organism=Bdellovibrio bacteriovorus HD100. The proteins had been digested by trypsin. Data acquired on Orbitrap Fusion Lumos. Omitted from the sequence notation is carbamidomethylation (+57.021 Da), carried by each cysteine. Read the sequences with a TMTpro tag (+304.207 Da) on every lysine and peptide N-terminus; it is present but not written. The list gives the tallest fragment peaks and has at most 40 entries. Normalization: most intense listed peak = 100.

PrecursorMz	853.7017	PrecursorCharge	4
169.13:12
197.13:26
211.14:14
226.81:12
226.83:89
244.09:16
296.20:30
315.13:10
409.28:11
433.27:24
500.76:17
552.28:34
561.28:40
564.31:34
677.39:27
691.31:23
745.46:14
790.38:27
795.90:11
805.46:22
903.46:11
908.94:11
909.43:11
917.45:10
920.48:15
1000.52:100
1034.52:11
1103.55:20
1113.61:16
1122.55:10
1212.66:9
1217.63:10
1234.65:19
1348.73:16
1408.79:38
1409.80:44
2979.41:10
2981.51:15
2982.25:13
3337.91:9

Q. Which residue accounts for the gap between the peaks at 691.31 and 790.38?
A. The gap comes to 99.07. The residue that fits is valine (V), residue mass 99.07.

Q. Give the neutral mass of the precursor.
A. 3410.778 Da; that is (m/z − 1.00728) times 4.

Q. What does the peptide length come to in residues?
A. Length: 27 residues.

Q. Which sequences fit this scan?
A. QMLQDNSLLNENEAVPVVLPLVSWQDR
Confidence: confident, 99%
Other contenders: none close

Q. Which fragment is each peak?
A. 1000.52 y8; 1409.80 y12 M+1; 1408.79 y12; 564.31 b2; 296.20 int(VPV); 677.39 b3; 790.38 y6; 197.13 int(VP); 433.27 b1; 691.31 y5; 805.46 b4; 1103.55 b7-H2O; 1234.65 b8; 500.76 y8++; 1113.61 y9; 244.09 int(QD); 920.48 b5; 211.14 int(LP); 169.13 int(VP-CO); 1034.52 b6; 903.46 y7; 409.28 int(PVVL); 315.13 int(NEA); 1212.66 y10

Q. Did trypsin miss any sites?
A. Missed sites: 0.

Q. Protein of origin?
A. DUF2066 domain-containing protein (Bd2077, Q6MLD5), residues 118 to 144.

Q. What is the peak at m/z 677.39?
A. m/z 677.39 is due to b3, that is, the first 3 residues (QML), charge 1+.

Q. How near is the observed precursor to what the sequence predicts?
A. By calculation the m/z is 853.7030, which means an error of -1.5 ppm.